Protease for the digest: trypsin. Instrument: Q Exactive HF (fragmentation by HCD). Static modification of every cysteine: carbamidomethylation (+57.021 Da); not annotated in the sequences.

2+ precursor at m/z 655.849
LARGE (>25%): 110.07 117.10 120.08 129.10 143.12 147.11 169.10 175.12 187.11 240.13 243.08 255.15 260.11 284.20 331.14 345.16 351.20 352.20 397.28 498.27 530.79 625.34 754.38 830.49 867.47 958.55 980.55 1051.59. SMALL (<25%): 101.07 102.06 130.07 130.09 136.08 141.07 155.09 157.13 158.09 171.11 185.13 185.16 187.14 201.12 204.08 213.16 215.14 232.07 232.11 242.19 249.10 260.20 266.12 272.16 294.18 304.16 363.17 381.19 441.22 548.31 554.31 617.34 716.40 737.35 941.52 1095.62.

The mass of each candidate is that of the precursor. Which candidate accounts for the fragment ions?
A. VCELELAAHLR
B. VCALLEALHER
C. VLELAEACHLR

B fits best.

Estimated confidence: secure
Assignments: y1 (175.12); y2 (304.16); y3 (441.22); y4 (554.31); y5 (625.34); y6 (754.38); y7 (867.47); y8 (980.55); y9 (1051.59); b2 (260.11); b3 (331.14); y1-NH3 (158.09); y6-NH3 (737.35); a2 (232.11); internal CAL (345.16); E immonium (102.06); H immonium (110.07)